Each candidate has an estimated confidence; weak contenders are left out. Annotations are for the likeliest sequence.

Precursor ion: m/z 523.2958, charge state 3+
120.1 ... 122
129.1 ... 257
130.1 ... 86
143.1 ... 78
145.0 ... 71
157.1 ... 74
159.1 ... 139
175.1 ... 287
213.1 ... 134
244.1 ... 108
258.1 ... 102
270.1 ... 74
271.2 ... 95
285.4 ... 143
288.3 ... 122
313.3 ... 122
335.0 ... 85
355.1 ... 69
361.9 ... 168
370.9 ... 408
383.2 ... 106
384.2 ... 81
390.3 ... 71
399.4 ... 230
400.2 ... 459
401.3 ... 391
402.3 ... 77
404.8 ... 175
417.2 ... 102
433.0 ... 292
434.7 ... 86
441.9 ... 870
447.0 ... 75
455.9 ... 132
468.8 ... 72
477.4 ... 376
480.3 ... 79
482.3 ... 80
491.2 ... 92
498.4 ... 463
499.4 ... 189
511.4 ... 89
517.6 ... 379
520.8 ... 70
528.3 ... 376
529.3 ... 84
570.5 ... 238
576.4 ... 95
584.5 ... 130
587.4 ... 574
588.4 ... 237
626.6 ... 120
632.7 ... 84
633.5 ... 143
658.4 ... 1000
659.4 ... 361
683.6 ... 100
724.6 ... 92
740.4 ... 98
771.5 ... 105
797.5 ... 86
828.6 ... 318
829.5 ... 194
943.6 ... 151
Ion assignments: y1 +R (175.1); y2 +I (288.3); y3 +I (401.3); y4 +W (587.4); y5 +A (658.4); y6 +I (771.5); y7 +G (828.6); y8 +D (943.6); y9^2 +P (520.8); b2^2 +RQ (143.1); b3 +D (400.2); b4 +K (528.3); b5^2 +P (313.3); b6 +D (740.4); b6^2 (370.9); b7 +G (797.5); b7^2 (399.4); b8^2 +I (455.9); b9^2 +A (491.2); b10^2 +W (584.5); y1-H2O (157.1); y2-NH3 (271.2); b3-NH3 (383.2); b6-H2O^2 (361.9); b8-H2O^2 (447.0); b9-H2O^2 (482.3); a1 (129.1); precursor-H2O^3 (517.6); imm W (159.1); y3 13C (402.3); b4 13C (529.3); y4 13C (588.4); y5 13C (659.4); y7 13C (829.5)
First choice: RQDKPDGIAWIIR (90%) / RQDKPDGIAWILR (10%)
Mass alone cannot separate the I and L versions.
Calculated monoisotopic mass: 1566.8631 Da
Backbone bonds with an ion: 11 of 12
Residues the ladder does not order: R1-Q2

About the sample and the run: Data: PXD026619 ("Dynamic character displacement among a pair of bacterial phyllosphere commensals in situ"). Species listed for the study: Rhizobium sp. Leaf68 and Sphingomonas sp. Leaf257. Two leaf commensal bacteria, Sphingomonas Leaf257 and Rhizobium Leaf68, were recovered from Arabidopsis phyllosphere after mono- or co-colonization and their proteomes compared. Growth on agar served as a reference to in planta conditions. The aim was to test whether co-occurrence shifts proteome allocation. The protease used was trypsin. Precursors were fragmented using HCD; instrument: Orbitrap Fusion. The fragment scans are low resolution (about ±0.5 m/z).